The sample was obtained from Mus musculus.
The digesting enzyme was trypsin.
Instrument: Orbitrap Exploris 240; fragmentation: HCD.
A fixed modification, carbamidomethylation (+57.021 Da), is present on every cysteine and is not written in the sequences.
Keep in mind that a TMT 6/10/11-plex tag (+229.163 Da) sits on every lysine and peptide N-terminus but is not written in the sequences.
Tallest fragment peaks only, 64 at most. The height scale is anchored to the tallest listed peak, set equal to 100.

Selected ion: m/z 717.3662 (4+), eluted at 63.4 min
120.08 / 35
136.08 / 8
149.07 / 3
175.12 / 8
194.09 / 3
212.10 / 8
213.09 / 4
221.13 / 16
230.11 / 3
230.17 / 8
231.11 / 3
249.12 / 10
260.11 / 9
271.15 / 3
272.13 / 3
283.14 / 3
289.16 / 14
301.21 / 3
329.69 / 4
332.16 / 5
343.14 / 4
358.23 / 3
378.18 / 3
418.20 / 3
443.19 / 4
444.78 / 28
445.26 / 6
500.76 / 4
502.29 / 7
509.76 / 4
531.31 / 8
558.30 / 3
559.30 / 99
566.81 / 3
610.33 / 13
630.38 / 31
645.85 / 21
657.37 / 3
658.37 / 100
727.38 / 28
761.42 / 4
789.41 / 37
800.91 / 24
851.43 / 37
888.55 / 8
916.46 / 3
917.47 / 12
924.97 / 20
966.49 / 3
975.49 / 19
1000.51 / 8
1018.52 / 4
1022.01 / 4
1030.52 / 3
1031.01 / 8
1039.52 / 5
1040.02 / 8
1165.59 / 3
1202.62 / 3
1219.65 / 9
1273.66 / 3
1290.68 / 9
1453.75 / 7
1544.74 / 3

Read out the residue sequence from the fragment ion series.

The precursor's neutral mass is 2865.436 Da, given m/z 717.3662 and charge 4+.

The y ions, taken from the C-terminus, build up from water plus a proton (19.018):
y1 175.12: +156.10 = R
y2 289.16: +114.04 = N
y3 418.20: +129.04 = E
y5 888.55: +470.35 = a gap (could be K(+229.16) + L/I, in either order)
y ion 1219.65: +331.10 = a gap that this step does not resolve
y ion 1290.68: +71.03 = A
y ion 1453.75: +163.07 = Y
From the final y ion to the full peptide (MH+): 1412.69 = a gap that this step does not resolve

b ladder as read from the N-terminus, with a proton (1.007) as the base:
b1 301.21: +300.20 = A with the terminal +229.16
b2 358.23: +57.02 = G
b3 445.26: +87.03 = S
b4 559.30: +114.04 = N
b5 658.37: +99.07 = V
b6 789.41: +131.04 = M
b7 917.47: +128.06 = Q
b8 1018.52: +101.05 = T
b9 1165.59: +147.07 = F

b 1165.59 plus y 1453.75 differs from the neutral mass plus two protons by 248.11 = a gap (could be F + T, in either order)

Combined: AGSNVMQTF[gap 248.11]YA[gap 331.10][gap 470.35]ENR. These steps give only the mass of each gap.

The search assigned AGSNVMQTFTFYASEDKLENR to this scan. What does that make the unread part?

248.11: TF, 248.116 by calculation
331.10: SED, 331.102 by calculation
470.35: K[TMT6plex]L, 470.342 by calculation
Whole peptide: calculated 2865.437 Da, measured 2865.436.

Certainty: 99%
Fragment matches:
y1: 175.12
y2: 289.16
y3: 418.20
y5: 888.55
y5^2+: 444.78
y6^2+: 502.29
y7^2+: 566.81
y8: 1219.65
y8^2+: 610.33
y9: 1290.68
y9^2+: 645.85
y10: 1453.75
y10^2+: 727.38
y11^2+: 800.91
y12^2+: 851.43
y13^2+: 924.97
y14^2+: 975.49
y15^2+: 1039.52
b1: 301.21
b2: 358.23
b3: 445.26
b4: 559.30
b5: 658.37
b6: 789.41
b7: 917.47
b8: 1018.52
b9: 1165.59
y2-H2O: 271.15
y2-NH3: 272.13
y7-NH3^2+: 558.30
y8-NH3: 1202.62
y9-NH3: 1273.66
y14-H2O^2+: 966.49
y15-H2O^2+: 1030.52
y15-NH3^2+: 1031.01
b8-H2O: 1000.51
a4: 531.31
a5: 630.38
a6: 761.42
internal QT-H2O: 212.10
internal TF-CO: 221.13
internal QT: 230.11
internal TF-H2O: 231.11
internal TF: 249.12
internal MQ: 260.11
F immonium: 120.08
Y immonium: 136.08
intact tag: 230.17
y15^2+ 13C: 1040.02